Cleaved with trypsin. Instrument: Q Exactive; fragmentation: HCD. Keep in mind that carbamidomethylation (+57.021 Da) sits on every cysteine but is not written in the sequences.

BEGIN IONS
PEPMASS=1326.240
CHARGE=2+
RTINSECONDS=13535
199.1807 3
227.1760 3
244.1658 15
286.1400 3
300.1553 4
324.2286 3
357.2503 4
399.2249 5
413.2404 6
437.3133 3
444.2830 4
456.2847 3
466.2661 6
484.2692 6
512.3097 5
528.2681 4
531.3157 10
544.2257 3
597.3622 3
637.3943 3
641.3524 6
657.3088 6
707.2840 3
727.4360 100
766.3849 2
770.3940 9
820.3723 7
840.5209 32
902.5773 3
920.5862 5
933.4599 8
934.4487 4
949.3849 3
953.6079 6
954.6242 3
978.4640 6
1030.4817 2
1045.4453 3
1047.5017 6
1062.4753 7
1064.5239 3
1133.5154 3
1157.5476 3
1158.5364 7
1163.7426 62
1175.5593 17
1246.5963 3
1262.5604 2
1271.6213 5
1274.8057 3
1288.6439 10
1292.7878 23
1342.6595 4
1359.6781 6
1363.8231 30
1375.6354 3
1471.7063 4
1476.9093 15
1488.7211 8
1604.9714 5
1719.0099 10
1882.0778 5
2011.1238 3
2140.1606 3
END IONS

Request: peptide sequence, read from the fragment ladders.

The neutral mass of the precursor (m/z 1326.240, 2+) is 2650.465 Da.

From the C-terminus, the y series, with water plus one proton (19.018) as its origin:
y2 244.1658: +225.1480 = a gap that fits K + P (order open)
y3 357.2503: +113.0845 = L/I
y4 444.2830: +87.0327 = S
y5 531.3157: +87.0327 = S
y7 727.4360: +196.1203 = a gap that fits P + V (order open)
y8 840.5209: +113.0849 = L/I
y9 953.6079: +113.0870 = L/I
y11 1163.7426: +210.1347 = a gap that fits L/I + P (order open)
y12 1292.7878: +129.0452 = E
y13 1363.8231: +71.0353 = A
y14 1476.9093: +113.0862 = L/I
y15 1604.9714: +128.0621 = Q
y16 1719.0099: +114.0385 = N
y17 1882.0778: +163.0679 = Y
y18 2011.1238: +129.0460 = E
y19 2140.1606: +129.0368 = E
Going from the last y ion to the whole peptide (MH+): 511.31 = unidentified residues

b ladder (N-terminus first), start = proton (1.007):
b2 227.1760: +226.1687 = a mass that would fit L/I + L/I
b(n) 413.2404: +186.0644 = a gap that fits W, or A + D, or E + G (order open)
b(n) 512.3097: +99.0693 = V
b(n) 641.3524: +129.0427 = E
b(n) 770.3940: +129.0416 = E
b(n) 933.4599: +163.0659 = Y
b(n) 1047.5017: +114.0418 = N
b(n) 1175.5593: +128.0576 = Q
b(n) 1288.6439: +113.0846 = L/I
b(n) 1359.6781: +71.0342 = A
b(n) 1488.7211: +129.0430 = E

From these steps alone: <226.1687><186.0644>VEEYNQLAE<210.1347>LL<196.1203>SSL<225.1480>. Any L could be I.

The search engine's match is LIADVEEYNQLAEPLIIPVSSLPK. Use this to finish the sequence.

226.1687: LI, 226.168 by calculation
186.0644: AD, 186.064 by calculation
210.1347: PL, 210.137 by calculation
196.1203: PV, 196.121 by calculation
225.1480: PK, 225.148 by calculation
Total: 2650.447 Da calculated, 2650.465 Da from the precursor.

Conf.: probable
Annotation:
- 199.1807: a2
- 227.1760: b2
- 244.1658: y2
- 286.1400: internal-ADV
- 300.1553: internal-IAD
- 324.2286: internal-PLI
- 357.2503: y3
- 399.2249: internal-IADV
- 413.2404: b4
- 437.3133: internal-PLII
- 444.2830: y4
- 512.3097: b5
- 531.3157: y5
- 641.3524: b6
- 727.4360: y7
- 770.3940: b7
- 840.5209: y8
- 933.4599: b8
- 953.6079: y9
- 1030.4817: b9-NH3
- 1047.5017: b9
- 1157.5476: b10-H2O
- 1158.5364: b10-NH3
- 1163.7426: y11
- 1175.5593: b10
- 1271.6213: b11-NH3
- 1288.6439: b11
- 1292.7878: y12
- 1342.6595: b12-NH3
- 1359.6781: b12
- 1363.8231: y13
- 1471.7063: b13-NH3
- 1476.9093: y14
- 1488.7211: b13
- 1604.9714: y15
- 1719.0099: y16
- 1882.0778: y17
- 2011.1238: y18
- 2140.1606: y19